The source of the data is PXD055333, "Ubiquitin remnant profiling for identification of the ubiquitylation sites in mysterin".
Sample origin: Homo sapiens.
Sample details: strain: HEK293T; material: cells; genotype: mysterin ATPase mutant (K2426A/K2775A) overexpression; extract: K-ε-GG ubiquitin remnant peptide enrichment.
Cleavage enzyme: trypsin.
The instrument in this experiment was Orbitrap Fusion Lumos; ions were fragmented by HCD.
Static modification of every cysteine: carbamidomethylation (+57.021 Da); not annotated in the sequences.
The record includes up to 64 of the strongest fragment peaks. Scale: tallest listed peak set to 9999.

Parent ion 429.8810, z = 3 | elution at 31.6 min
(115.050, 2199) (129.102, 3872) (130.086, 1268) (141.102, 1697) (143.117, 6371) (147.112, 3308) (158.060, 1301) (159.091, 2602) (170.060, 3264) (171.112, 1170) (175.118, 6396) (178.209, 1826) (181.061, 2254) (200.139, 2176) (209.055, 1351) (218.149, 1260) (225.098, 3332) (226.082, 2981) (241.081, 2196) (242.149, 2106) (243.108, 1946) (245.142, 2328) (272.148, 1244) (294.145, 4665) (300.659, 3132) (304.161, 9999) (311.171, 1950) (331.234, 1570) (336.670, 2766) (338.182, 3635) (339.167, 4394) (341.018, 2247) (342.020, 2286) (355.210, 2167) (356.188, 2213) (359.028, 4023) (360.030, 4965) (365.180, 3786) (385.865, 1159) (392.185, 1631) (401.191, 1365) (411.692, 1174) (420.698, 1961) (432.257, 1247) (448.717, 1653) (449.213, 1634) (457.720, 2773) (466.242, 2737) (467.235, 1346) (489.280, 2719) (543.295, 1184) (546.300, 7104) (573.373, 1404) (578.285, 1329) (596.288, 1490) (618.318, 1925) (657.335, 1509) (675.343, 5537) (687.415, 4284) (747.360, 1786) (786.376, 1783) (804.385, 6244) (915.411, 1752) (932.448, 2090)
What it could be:
1) QNLQEEK[GG]ER, probability 0.99
Chemical formula: C51H86N18O21
Theoretical neutral mass: 1286.6215 Da
Error: -0.2 ppm
Share of listed intensity explained: 37%
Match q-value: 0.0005
Order not fixed by the main ion series: Q1-N2
Fragment matches:
(115.050, 2199) [?] (129.102, 3872) [?] (130.086, 1268) [?] (141.102, 1697) [?] (143.117, 6371) [?] (147.112, 3308) [?] (158.060, 1301) [?] (159.091, 2602) [?] (170.060, 3264) [?] (171.112, 1170) [?] (175.118, 6396) [y_1+] (178.209, 1826) [?] (181.061, 2254) [?] (200.139, 2176) [?] (209.055, 1351) [?] (218.149, 1260) [?] (225.098, 3332) [b_2-H2O+] (226.082, 2981) [b_2-NH3+] (241.081, 2196) [?] (242.149, 2106) [?] (243.108, 1946) [b_2+] (245.142, 2328) [?] (272.148, 1244) [?] (294.145, 4665) [?] (300.659, 3132) [?] (304.161, 9999) [y_2+] (311.171, 1950) [?] (331.234, 1570) [?] (336.670, 2766) [?] (338.182, 3635) [b_3-H2O+] (339.167, 4394) [b_3-NH3+] (341.018, 2247) [?] (342.020, 2286) [?] (355.210, 2167) [?] (356.188, 2213) [?] (359.028, 4023) [?] (360.030, 4965) [?] (365.180, 3786) [?] (385.865, 1159) [?] (392.185, 1631) [?] (401.191, 1365) [?] (411.692, 1174) [?] (420.698, 1961) [?] (432.257, 1247) [?] (448.717, 1653) [?] (449.213, 1634) [?] (457.720, 2773) [y_6-H2O++] (466.242, 2737) [b_4-H2O+] (467.235, 1346) [?] (489.280, 2719) [?] (543.295, 1184) [?] (546.300, 7104) [y_3+] (573.373, 1404) [?] (578.285, 1329) [?] (596.288, 1490) [?] (618.318, 1925) [?] (657.335, 1509) [y_4-H2O+] (675.343, 5537) [y_4+] (687.415, 4284) [?] (747.360, 1786) [?] (786.376, 1783) [y_5-H2O+] (804.385, 6244) [y_5+] (915.411, 1752) [y_6-NH3+] (932.448, 2090) [y_6+]